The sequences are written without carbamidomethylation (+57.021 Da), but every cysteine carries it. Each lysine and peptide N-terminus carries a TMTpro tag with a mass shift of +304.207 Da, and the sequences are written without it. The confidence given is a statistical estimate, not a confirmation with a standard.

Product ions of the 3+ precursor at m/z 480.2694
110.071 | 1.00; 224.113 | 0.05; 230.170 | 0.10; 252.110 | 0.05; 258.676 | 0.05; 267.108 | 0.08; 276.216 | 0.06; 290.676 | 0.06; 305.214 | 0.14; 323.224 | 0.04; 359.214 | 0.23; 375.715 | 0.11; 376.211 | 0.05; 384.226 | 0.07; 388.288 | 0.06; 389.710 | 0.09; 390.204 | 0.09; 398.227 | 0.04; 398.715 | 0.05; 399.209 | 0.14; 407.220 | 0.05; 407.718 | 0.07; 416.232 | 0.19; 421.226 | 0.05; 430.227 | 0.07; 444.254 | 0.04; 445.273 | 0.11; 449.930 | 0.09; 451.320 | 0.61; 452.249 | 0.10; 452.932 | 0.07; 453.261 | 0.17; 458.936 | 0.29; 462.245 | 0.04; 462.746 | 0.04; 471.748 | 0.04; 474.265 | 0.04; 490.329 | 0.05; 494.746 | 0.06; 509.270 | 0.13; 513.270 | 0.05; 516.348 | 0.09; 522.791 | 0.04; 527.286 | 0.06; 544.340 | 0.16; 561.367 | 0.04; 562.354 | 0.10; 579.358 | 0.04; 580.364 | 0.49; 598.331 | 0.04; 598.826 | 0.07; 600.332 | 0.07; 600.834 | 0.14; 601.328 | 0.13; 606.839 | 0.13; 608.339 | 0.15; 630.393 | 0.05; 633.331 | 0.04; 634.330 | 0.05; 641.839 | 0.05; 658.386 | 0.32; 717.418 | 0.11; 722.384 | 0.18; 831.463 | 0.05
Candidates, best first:
* M(ox)GVNHEK (very strong, 99%)
Molecular formula: C49[13C]14H105N13[15N]4O18S
Monoisotopic mass: 1437.7895 Da
Error: -2.2 ppm
Matched intensity: 64%
Bond coverage: 6 of 6
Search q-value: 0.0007
Residues the ladder does not order: none
Ions assigned: y1 451.320, y2 580.364, y3 717.418, y3 2+ 359.214, y4 831.463, y4 2+ 416.232, b1 452.249, b2 509.270, b3 608.339, b4 722.384, b5 2+ 430.227, b6 2+ 494.746, y2-H2O 562.354, y4-NH3 2+ 407.718, b2-CH4SO 445.273, b3-CH4SO 544.340, b4-CH4SO 658.386, prec-CH4SO 3+ 458.936, prec-H2O 3+ 474.265, NH-CO internal 224.113, NH internal 252.110, HE internal 267.108, immonium H 110.071, whole tag 305.214

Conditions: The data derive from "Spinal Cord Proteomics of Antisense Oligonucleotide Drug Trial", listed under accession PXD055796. The sample material stems from Homo sapiens. Recorded for this sample: run type: fraction series; material: spinal cord tissue; extract: high-pH reversed-phase peptide fraction; fraction: 87. The digest was prepared with trypsin. Data were collected with HCD fragmentation on Orbitrap Astral.